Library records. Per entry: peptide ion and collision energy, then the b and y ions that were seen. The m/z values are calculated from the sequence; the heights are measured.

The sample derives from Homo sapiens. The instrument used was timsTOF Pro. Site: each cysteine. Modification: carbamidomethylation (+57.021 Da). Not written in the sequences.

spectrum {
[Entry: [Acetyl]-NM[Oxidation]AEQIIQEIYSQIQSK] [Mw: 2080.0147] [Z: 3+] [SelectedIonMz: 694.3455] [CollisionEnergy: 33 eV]
[362.20] 1000 (y3)
[475.29] 602 (y4)
[690.38] 767 (y6)
[853.44] 729 (y7)
[966.53] 293 (y8)
[1095.57] 361 (y9)
[1223.63] 316 (y10)
}

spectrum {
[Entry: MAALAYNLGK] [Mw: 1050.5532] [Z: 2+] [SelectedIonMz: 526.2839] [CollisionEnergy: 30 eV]
[274.12] 176 (b3)
[317.22] 217 (y3)
[431.26] 280 (y4)
[594.32] 423 (y5)
[665.36] 1000 (y6)
[778.45] 417 (y7)
[849.48] 372 (y8)
[920.52] 366 (y9)
}

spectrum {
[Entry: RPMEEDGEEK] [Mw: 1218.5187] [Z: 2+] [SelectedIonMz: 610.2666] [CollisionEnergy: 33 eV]
[385.20] 384 (b3)
[462.22] 286 (y4)
[577.25] 438 (y5)
[758.31] 1000 (b6)
[815.34] 260 (b7)
[835.33] 319 (y7)
[944.38] 454 (b8)
[1063.42] 524 (y9)
[1073.42] 238 (b9)
}

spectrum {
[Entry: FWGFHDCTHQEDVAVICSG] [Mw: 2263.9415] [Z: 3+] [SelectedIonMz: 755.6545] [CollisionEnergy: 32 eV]
[323.10] 688 (y3)
[334.15] 862 (b2)
[675.30] 486 (b5)
[780.80] 1000 (b12^2)
[830.34] 826 (b13^2)
[864.36] 707 (y15^2)
[865.85] 1000 (b14^2)
[915.39] 945 (b15^2)
}

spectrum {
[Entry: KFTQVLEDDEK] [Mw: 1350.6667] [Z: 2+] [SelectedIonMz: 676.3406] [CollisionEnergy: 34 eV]
[391.18] 571 (y3)
[748.34] 1000 (y6)
[847.40] 339 (y7)
[961.50] 411 (b8)
[975.46] 381 (y8)
[1076.51] 54 (y9)
}

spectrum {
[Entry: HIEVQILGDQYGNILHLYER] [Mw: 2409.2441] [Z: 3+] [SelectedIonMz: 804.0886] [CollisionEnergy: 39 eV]
[304.16] 807 (y2)
[304.16] 627 (b5^2)
[380.19] 221 (b3)
[417.25] 931 (b7^2)
[467.22] 579 (y3)
[479.26] 642 (b4)
[580.31] 1000 (y4)
[607.32] 993 (b5)
[639.34] 386 (y10^2)
[717.37] 228 (y5)
[720.40] 724 (b6)
[789.39] 538 (y13^2)
[830.45] 883 (y6)
[833.49] 269 (b7)
[845.93] 435 (y14^2)
[847.45] 62 (b15^2)
[966.50] 614 (y16^2)
[1005.54] 386 (b9)
[1016.04] 427 (y17^2)
[1057.58] 283 (y8)
[1080.56] 379 (y18^2)
[1114.60] 883 (y9)
[1133.59] 172 (b10)
[1277.66] 559 (y10)
[1353.68] 69 (b12)
[1577.77] 427 (y13)
}

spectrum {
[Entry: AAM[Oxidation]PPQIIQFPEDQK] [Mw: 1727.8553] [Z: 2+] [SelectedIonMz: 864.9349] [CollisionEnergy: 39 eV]
[290.12] 664 (b3)
[612.28] 672 (b6)
[616.29] 727 (y5)
[725.37] 352 (b7)
[763.36] 1000 (y6)
[838.45] 430 (b8)
[891.42] 664 (y7)
[966.51] 344 (b9)
[1004.50] 477 (y8)
[1117.59] 438 (y9)
[1439.75] 383 (y12)
}

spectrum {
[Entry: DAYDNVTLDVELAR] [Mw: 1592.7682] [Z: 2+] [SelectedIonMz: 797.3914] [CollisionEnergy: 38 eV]
[350.13] 861 (b3)
[359.24] 539 (y3)
[465.16] 644 (b4)
[488.28] 78 (y4)
[579.20] 496 (b5)
[587.35] 669 (y5)
[678.27] 713 (b6)
[702.38] 774 (y6)
[815.46] 617 (y7)
[892.40] 513 (b8)
[916.51] 1000 (y8)
[1007.43] 496 (b9)
[1015.58] 565 (y9)
[1106.50] 739 (b10)
[1129.62] 452 (y10)
[1244.65] 600 (y11)
[1407.71] 409 (y12)
}

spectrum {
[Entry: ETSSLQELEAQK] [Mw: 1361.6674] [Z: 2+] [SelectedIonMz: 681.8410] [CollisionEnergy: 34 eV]
[346.21] 1000 (y3)
[475.25] 219 (y4)
[717.38] 419 (y6)
[845.44] 495 (y7)
[958.52] 829 (y8)
[1017.47] 733 (b9)
[1045.55] 476 (y9)
[1132.58] 628 (y10)
}

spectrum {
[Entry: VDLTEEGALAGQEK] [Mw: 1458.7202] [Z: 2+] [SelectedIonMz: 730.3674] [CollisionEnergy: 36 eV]
[461.24] 1000 (y4)
[558.28] 604 (b5)
[645.36] 822 (y6)
[716.39] 674 (y7)
[744.34] 775 (b7)
[773.42] 830 (y8)
[815.38] 558 (b8)
[902.46] 969 (y9)
[1031.50] 380 (y10)
[1132.55] 302 (y11)
}